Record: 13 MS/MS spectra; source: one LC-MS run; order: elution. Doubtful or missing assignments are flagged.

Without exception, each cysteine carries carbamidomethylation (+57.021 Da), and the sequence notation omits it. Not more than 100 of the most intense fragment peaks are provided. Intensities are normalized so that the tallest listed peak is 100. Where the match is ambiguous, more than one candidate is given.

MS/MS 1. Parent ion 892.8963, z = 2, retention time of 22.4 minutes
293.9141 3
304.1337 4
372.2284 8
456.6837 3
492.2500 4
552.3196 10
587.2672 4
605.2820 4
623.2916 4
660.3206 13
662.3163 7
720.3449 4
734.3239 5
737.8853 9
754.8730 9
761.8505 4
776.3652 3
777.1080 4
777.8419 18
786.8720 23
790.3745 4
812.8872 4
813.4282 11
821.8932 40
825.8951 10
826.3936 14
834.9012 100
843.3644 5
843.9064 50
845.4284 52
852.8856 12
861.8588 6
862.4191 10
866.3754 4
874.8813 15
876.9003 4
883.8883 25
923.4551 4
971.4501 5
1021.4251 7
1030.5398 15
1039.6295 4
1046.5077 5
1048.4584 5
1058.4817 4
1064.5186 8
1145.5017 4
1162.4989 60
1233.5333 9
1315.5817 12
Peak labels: 372.2284 (y3), 1162.4989 (y10), 1233.5333 (y11), 734.3239 (y13++), 777.8419 (y14++), 843.3644 (y15++), 623.2916 (b6), 720.3449 (b7), 971.4501 (b9), 1058.4817 (b10), 1064.5186 (y10-H3PO4), 605.2820 (b6-H2O), 1315.5817 (b13-H3PO4), 843.9064 (prec-H3PO4++), 883.8883 (prec-H2O++)
Plausible peptides:
1) VMSSFAPHNSSTS[Phospho]PQK: 0.75
2) VMSSFAPHNSST[Phospho]SPQK: 0.15
3) VMSSFAPHNSS[Phospho]TSPQK: 0.05
The site of the modification is ambiguous.

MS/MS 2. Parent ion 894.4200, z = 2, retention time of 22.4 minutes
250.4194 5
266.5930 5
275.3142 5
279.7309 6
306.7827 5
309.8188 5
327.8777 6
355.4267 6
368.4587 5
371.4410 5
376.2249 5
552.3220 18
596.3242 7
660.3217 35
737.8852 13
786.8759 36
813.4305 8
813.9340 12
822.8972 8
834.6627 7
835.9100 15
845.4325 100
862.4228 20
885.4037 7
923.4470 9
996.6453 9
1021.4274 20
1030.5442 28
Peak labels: none made
Plausible peptides: no peptide assigned

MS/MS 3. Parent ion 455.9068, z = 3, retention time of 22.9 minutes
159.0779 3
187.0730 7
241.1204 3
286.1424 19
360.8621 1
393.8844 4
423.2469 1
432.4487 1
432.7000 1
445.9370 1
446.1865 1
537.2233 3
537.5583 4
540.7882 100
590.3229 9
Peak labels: 540.7882 (y9++), 590.3229 (y10++), 187.0730 (b2), 286.1424 (b3), 159.0779 (a2), 423.2469 (prec-H3PO4+++)
Plausible peptides:
1) DAVPKPPLS[Phospho]PHK: 0.60

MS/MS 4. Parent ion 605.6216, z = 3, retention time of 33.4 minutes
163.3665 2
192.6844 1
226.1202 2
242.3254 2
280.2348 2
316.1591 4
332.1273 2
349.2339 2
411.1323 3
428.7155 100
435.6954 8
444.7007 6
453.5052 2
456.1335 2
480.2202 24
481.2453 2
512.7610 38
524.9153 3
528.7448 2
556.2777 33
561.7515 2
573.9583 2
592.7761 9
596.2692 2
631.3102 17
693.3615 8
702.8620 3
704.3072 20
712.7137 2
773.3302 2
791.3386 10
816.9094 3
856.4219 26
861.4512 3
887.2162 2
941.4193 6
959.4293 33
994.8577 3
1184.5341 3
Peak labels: 631.3102 (y5), 316.1591 (y5++), 856.4219 (y7), 428.7155 (y7++), 512.7610 (y9++), 556.2777 (y10++), 702.8620 (y13++), 411.1323 (b3), 704.3072 (b6), 791.3386 (b7), 959.4293 (b9), 1184.5341 (b11), 693.3615 (b7-H3PO4), 773.3302 (b7-H2O), 861.4512 (b9-H3PO4), 941.4193 (b9-H2O), 226.1202 (PQ internal)
Plausible peptides:
1) T[Phospho]QTPPVSPAPQPTEER: 0.65
2) TQT[Phospho]PPVSPAPQPTEER: 0.20
The site of the modification is ambiguous.

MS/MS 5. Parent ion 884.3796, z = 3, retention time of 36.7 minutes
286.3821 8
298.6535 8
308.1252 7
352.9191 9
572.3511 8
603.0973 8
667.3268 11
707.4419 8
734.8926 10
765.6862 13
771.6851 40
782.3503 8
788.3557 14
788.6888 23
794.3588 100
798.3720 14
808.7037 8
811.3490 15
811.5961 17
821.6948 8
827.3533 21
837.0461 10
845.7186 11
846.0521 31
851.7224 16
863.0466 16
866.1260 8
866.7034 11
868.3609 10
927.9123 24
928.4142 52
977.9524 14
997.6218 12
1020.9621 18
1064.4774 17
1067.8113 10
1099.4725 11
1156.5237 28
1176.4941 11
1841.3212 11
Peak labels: 667.3268 (y13++), 798.3720 (y15++), 927.9123 (y18++), 1020.9621 (y20++), 1064.4774 (y21++), 1156.5237 (y23++), 851.7224 (prec-H3PO4+++), 928.4142 (y18++ M+1)
Plausible peptides:
1) ATS[Phospho]PSSSVSGDFDDGHHSVSTPGPSR: 0.50
2) AT[Phospho]SPSSSVSGDFDDGHHSVSTPGPSR: 0.05
The site of the modification is ambiguous.

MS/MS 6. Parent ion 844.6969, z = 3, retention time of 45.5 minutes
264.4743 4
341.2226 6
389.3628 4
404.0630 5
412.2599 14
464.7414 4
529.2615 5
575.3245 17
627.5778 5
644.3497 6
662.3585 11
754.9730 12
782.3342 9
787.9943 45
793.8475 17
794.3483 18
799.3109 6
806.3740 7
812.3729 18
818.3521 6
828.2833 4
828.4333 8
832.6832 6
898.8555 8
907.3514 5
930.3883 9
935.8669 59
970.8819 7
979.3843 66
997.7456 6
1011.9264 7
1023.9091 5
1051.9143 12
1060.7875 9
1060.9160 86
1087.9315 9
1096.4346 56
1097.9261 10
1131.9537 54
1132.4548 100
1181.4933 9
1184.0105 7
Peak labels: 464.7414 (y8++), 529.2615 (y9++), 799.3109 (y13++), 907.3514 (y15++), 935.8669 (y16++), 979.3843 (y17++), 1060.9160 (y18++), 1096.4346 (y19++), 1131.9537 (y20++), 754.9730 (y20+++), 1181.4933 (y21++), 787.9943 (y21+++), 341.2226 (b4), 412.2599 (b5), 575.3245 (b6), 662.3585 (b7), 793.8475 (y14-H3PO4++), 930.3883 (y17-H3PO4++), 1011.9264 (y18-H3PO4++), 1051.9143 (y18-H2O++), 1087.9315 (y19-NH3++), 644.3497 (b7-H2O), 794.3483 (y14-H3PO4++ M+1), 1132.4548 (y20++ M+1)
Plausible peptides:
1) GLVAAYSGESDS[Phospho]EEEQERGGPER: 0.55
2) GLVAAYSGES[Phospho]DSEEEQERGGPER: 0.40
The site of the modification is ambiguous.

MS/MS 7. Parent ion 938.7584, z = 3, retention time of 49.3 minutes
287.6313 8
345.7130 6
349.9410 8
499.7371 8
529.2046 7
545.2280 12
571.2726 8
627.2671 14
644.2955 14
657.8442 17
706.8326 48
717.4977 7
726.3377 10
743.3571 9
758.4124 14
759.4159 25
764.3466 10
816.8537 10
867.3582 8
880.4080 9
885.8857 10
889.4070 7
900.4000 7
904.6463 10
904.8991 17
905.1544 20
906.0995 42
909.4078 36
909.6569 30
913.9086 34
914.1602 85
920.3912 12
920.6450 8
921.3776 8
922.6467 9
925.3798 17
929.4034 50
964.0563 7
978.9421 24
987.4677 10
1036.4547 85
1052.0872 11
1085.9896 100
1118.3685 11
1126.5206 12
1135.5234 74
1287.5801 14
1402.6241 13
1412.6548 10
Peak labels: 571.2726 (y10++), 1412.6548 (y13), 706.8326 (y13++), 764.3466 (y14++), 885.8857 (y16++), 929.4034 (y17++), 978.9421 (y18++), 1036.4547 (y19++), 1085.9896 (y20++), 1135.5234 (y21++), 545.2280 (b5), 644.2955 (b6), 743.3571 (b7), 1287.5801 (b12), 657.8442 (y13-H3PO4++), 987.4677 (y19-H3PO4++), 1126.5206 (y21-H2O++), 627.2671 (b6-NH3), 726.3377 (b7-NH3), 906.0995 (prec-H3PO4+++)
Plausible peptides:
1) SDDNLVVDVSNEDPSSPRGSPAHS[Phospho]PR: 0.60
2) SDDNLVVDVSNEDPSSPRGS[Phospho]PAHSPR: 0.20
The site of the modification is ambiguous.

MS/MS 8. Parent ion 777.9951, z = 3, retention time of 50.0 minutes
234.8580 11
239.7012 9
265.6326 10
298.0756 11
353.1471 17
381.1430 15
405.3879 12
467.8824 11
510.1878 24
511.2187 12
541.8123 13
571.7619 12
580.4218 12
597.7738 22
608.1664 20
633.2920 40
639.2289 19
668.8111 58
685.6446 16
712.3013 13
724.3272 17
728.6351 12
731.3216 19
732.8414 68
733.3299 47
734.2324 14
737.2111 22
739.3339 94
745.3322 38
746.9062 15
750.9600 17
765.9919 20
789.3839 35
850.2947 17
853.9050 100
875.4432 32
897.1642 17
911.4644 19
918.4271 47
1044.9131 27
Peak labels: 597.7738 (y10++), 633.2920 (y11++), 668.8111 (y12++), 732.8414 (y13++), 789.3839 (y14++), 853.9050 (y15++), 918.4271 (y16++), 1044.9131 (b18++), 724.3272 (y13-NH3++), 608.1664 (b5-H2O), 737.2111 (b6-H2O), 850.2947 (b7-H2O), 745.3322 (prec-H3PO4+++)
Plausible peptides:
1) EES[Phospho]AEELQAAEHPDEVEDPK: 0.90

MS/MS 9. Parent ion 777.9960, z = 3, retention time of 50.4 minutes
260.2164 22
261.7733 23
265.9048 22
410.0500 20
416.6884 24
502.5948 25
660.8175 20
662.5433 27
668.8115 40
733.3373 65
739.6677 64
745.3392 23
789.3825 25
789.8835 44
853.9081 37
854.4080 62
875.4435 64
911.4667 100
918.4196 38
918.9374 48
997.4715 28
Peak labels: 668.8115 (y12++), 789.3825 (y14++), 853.9081 (y15++), 918.4196 (y16++), 745.3392 (prec-H3PO4+++), 789.8835 (y14++ M+1), 854.4080 (y15++ M+1)
Plausible peptides:
1) EES[Phospho]AEELQAAEHPDEVEDPK: 0.60

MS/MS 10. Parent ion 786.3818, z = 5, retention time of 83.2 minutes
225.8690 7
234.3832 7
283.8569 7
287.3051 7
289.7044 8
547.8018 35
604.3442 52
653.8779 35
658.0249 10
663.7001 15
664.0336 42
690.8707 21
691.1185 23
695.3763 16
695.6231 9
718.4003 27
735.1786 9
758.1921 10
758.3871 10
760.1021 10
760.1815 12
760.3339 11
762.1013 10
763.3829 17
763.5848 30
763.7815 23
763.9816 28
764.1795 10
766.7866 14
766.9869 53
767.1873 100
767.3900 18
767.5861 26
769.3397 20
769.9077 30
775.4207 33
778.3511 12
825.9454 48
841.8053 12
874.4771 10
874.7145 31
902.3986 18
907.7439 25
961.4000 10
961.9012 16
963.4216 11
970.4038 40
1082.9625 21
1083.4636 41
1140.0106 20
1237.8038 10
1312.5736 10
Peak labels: 547.8018 (y10++), 604.3442 (y11++), 653.8779 (y12++), 718.4003 (y13++), 775.4207 (y14++), 825.9454 (y15++), 663.7001 (y18+++), 970.4038 (b7), 1082.9625 (b17++), 874.7145 (b21+++), 907.7439 (b22+++), 961.4000 (b15-H2O++), 961.9012 (b15-NH3++), 766.7866 (prec-H3PO4^5), 766.9869 (prec-H3PO4^5 M+1), 767.1873 (prec-H3PO4^5 M+2), 767.3900 (prec-H3PO4^5 M+3), 1083.4636 (b17++ M+1)
Plausible peptides:
1) YRYQDEDT[Phospho]PPQEHISPQITNEVIGPELVHVSEK: 0.40
2) YRYQDEDTPPQEHIS[Phospho]PQITNEVIGPELVHVSEK: 0.30
3) Y[Phospho]RYQDEDTPPQEHISPQITNEVIGPELVHVSEK: 0.10
4) YRY[Phospho]QDEDTPPQEHISPQITNEVIGPELVHVSEK: 0.05
The site of the modification is ambiguous.

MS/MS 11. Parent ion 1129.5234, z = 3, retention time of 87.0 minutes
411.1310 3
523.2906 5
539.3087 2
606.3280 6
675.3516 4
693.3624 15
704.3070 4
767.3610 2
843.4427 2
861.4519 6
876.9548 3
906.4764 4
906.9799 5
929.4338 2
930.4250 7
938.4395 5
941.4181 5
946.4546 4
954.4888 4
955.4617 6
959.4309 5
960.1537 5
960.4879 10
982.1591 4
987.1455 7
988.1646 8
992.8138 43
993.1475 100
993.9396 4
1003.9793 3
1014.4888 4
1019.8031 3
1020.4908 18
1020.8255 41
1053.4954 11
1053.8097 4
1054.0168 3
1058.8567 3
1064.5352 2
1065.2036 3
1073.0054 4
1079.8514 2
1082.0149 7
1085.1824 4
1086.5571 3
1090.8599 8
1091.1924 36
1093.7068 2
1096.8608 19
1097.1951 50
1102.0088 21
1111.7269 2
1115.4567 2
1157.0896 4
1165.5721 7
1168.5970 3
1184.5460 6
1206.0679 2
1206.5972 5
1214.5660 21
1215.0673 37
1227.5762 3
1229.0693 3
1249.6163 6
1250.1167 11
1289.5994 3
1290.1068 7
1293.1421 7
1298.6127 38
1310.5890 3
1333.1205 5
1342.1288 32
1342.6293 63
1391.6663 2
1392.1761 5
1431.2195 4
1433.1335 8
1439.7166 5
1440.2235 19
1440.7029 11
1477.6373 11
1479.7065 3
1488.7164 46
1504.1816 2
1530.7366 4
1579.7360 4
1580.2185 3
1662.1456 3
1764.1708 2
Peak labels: 523.2906 (y5), 767.3610 (y7), 930.4250 (y8), 1477.6373 (y13), 938.4395 (y16++), 1102.0088 (y19++), 1214.5660 (y21++), 1298.6127 (y23++), 1342.1288 (y24++), 1391.6663 (y25++), 1488.7164 (y27++), 992.8138 (y27+++), 411.1310 (b3), 704.3070 (b6), 959.4309 (b9), 1184.5460 (b11), 955.4617 (b17++), 1229.0693 (b22++), 1310.5890 (b23++), 929.4338 (y16-H2O++), 1165.5721 (y21-H3PO4++), 1249.6163 (y23-H3PO4++), 1289.5994 (y23-H2O++), 1290.1068 (y23-NH3++), 1293.1421 (y24-H3PO4++), 1333.1205 (y24-H2O++), 1439.7166 (y27-H3PO4++), 1479.7065 (y27-H2O++), 1530.7366 (y28-NH3++), 606.3280 (b6-H3PO4), 693.3624 (b7-H3PO4), 861.4519 (b9-H3PO4), 941.4181 (b9-H2O), 1086.5571 (b11-H3PO4), 906.4764 (b17-H3PO4++), 946.4546 (b17-H2O++), 1082.0149 (b20-H3PO4++), 1096.8608 (prec-H3PO4+++), 906.9799 (b17-H3PO4++ M+1), 993.1475 (y27+++ M+1), 1097.1951 (prec-H3PO4+++ M+1), 1215.0673 (y21++ M+1), 1250.1167 (y23-H3PO4++ M+1), 1342.6293 (y24++ M+1), 1392.1761 (y25++ M+1)
Plausible peptides:
1) T[Phospho]QTPPVSPAPQPTEERLPSS[Phospho]PVYEDAASFK: 0.45
2) TQT[Phospho]PPVSPAPQPTEERLPSS[Phospho]PVYEDAASFK: 0.25
3) T[Phospho]QTPPVSPAPQPTEERLPS[Phospho]SPVYEDAASFK: 0.10
4) TQT[Phospho]PPVSPAPQPTEERLPS[Phospho]SPVYEDAASFK: 0.05
The site of the modification is ambiguous.

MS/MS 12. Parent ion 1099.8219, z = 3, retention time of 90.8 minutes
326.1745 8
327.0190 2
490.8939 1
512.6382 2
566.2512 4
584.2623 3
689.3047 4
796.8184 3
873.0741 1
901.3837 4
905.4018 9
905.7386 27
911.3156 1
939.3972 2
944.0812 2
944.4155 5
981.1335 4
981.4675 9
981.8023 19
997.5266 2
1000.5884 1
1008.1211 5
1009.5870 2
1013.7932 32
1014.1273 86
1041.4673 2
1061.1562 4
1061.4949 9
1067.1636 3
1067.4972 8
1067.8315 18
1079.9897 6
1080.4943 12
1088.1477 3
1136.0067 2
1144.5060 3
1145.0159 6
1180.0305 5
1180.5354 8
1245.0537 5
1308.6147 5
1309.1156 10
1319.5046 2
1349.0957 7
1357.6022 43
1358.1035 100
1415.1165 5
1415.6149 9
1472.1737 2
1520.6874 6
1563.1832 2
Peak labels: 689.3047 (y5), 901.3837 (y7), 1319.5046 (y10), 796.8184 (y13++), 1079.9897 (y19++), 1144.5060 (y20++), 1180.0305 (y21++), 1357.6022 (y24++), 1415.1165 (y25++), 1013.7932 (y27+++), 584.2623 (b5), 939.3972 (b8), 1136.0067 (y20-NH3++), 1308.6147 (y24-H3PO4++), 1349.0957 (y24-NH3++), 566.2512 (b5-H2O), 1067.1636 (prec-H3PO4+++), 1014.1273 (y27+++ M+1), 1067.4972 (prec-H3PO4+++ M+1), 1067.8315 (prec-H3PO4+++ M+2), 1080.4943 (y19++ M+1), 1145.0159 (y20++ M+1), 1180.5354 (y21++ M+1), 1309.1156 (y24-H3PO4++ M+1), 1358.1035 (y24++ M+1), 1415.6149 (y25++ M+1)
Plausible peptides:
1) EEPLDPEEAEGPLSLVTTANHS[Phospho]PDFDHDR: 0.85

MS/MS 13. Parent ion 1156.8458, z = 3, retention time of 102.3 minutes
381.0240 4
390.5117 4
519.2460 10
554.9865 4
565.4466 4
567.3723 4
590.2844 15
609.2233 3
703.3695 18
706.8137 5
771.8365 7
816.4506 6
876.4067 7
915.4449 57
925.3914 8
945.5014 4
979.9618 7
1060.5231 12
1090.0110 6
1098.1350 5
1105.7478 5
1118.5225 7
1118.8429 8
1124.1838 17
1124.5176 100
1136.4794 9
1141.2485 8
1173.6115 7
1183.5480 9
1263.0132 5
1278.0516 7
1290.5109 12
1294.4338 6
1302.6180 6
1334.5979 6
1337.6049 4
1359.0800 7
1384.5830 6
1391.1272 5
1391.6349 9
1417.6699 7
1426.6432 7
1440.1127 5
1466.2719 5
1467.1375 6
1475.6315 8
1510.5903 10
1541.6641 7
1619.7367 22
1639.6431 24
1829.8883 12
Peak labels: 519.2460 (y5), 590.2844 (y6), 703.3695 (y7), 816.4506 (y8), 945.5014 (y9), 1060.5231 (y10), 1173.6115 (y11), 1417.6699 (y13), 1619.7367 (y15), 1829.8883 (y17), 915.4449 (y17++), 979.9618 (y18++), 1090.0110 (y20++), 1359.0800 (y26++), 1290.5109 (b13), 1510.5903 (b15), 1639.6431 (b16), 925.3914 (b18++), 1440.1127 (b27++), 1475.6315 (b28++), 706.8137 (b15-H3PO4++), 1541.6641 (b16-H3PO4), 876.4067 (b18-H3PO4++), 1278.0516 (b25-H3PO4++), 1334.5979 (b26-H3PO4++), 1391.1272 (b27-H3PO4++), 1426.6432 (b28-H3PO4++), 1124.1838 (prec-H3PO4+++), 1391.6349 (b27-H3PO4++ M+1)
Plausible peptides:
1) LDDAHSLGS[Phospho]GAGEGYEPISDDELDEILAGDAEK: 0.60
2) LDDAHS[Phospho]LGSGAGEGYEPISDDELDEILAGDAEK: 0.30
The site of the modification is ambiguous.

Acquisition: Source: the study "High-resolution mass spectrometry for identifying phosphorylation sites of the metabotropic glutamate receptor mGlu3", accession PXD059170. Species sampled: Homo sapiens. Conditions of this sample: strain: HEK293F; material: purified mGlu3-beta-arrestin1-scFv30 protein complex; genotype: co-expression of FLAG-mGlu3, beta-arrestin1-scFv30 and GRK2; medium: SMM293-TII expression medium; time: 48 h post-transfection; extract: Fe-NTA phosphopeptide enrichment of tryptic digest. Protease: trypsin. Setup: Orbitrap Fusion, CID.